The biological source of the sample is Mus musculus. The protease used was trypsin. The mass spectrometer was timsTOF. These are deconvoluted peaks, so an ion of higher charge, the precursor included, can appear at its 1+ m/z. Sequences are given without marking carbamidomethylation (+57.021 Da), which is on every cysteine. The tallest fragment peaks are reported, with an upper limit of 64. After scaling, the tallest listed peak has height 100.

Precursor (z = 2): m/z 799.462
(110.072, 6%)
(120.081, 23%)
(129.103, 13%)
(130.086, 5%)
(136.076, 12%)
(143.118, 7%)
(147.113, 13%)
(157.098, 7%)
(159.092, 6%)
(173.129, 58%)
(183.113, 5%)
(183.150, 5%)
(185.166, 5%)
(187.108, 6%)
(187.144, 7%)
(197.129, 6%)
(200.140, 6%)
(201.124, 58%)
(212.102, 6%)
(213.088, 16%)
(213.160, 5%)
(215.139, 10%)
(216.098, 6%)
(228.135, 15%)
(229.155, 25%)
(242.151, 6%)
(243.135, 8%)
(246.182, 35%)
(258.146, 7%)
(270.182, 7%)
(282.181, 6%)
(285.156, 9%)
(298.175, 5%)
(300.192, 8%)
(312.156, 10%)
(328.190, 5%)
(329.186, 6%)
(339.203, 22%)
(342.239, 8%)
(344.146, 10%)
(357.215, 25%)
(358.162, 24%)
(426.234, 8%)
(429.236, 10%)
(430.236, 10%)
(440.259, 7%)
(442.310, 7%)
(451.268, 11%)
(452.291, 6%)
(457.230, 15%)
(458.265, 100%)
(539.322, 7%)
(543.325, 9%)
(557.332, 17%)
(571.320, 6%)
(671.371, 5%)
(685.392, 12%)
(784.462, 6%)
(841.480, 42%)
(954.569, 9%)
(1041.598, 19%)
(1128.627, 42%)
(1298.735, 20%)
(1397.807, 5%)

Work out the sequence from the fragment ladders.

For precursor m/z 799.462 and charge 2+: neutral mass 1596.909 Da.

Series: y; read from: C-terminus; start: water plus a proton (19.018):
y1 147.113: +128.095 = K
y2 246.182: +99.069 = V
y4 458.265: +212.083 = a gap that could be D + P
y6 685.392: +227.127 = a gap that could be A + R, or L/I + N, or Q + V
y7 784.462: +99.070 = V
y8 841.480: +57.018 = G
y9 954.569: +113.089 = L/I
y11 1128.627: +174.058 = a gap consistent with S + S
y13 1298.735: +170.108 = a gap that could be A + V, or G + L/I
y14 1397.807: +99.072 = V
From the last y ion up to MH+: 200.11 = a gap that could be L/I + S, or T + V

With a proton (1.007) as the starting point, the b ladder from the N-terminus reads:
b2 201.124: +200.117 = a gap that could be L/I + S, or T + V
b3 300.192: +99.068 = V
b4 357.215: +57.023 = G
b6 557.332: +200.117 = a gap that could be L/I + S, or T + V
b 1041.598: +484.266 = unidentified residues

Joining the ladders at b 357.215 and y 1128.627: 113.08 = L/I
Joining the ladders at b 557.332 and y 1128.627: 87.03 = S
Joining the ladders at b 557.332 and y 954.569: 87.02 = S
Joining the ladders at b 1041.598 and y 685.392: 128.07 = Q
Joining the ladders at b 1041.598 and y 458.265: 99.06 = V

Partial sequence: {200.117}VGLSSLGVQV{212.083}VK. Any L could be I.

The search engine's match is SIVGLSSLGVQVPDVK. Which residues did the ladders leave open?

SI weighs 200.116, for the gap of 200.117.
PD weighs 212.080, for the gap of 212.083.
Whole peptide: calculated 1596.909 Da, measured 1596.909.

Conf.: 0.99
Annotation: 147.11 [y1+], 246.18 [y2+], 458.27 [y4+], 685.39 [y6+], 784.46 [y7+], 841.48 [y8+], 954.57 [y9+], 1128.63 [y11+], 1298.74 [y13+], 1397.81 [y14+], 201.12 [b2+], 300.19 [b3+], 357.22 [b4+], 557.33 [b6+], 1041.60 [b11+], 129.10 [y1-H2O+], 130.09 [y1-NH3+], 229.16 [y2-NH3+], 183.11 [b2-H2O+], 282.18 [b3-H2O+], 339.20 [b4-H2O+], 452.29 [b5-H2O+], 539.32 [b6-H2O+], 173.13 [a2+], 157.10 [internal VG], 185.17 [internal IV-CO], 197.13 [internal VP], 200.14 [internal VQ-CO], 213.09 [internal PD], 213.16 [internal IV], 228.14 [internal VQ], 258.15 [internal GLS], 270.18 [internal IVG], 285.16 [internal GVQ], 312.16 [internal VPD]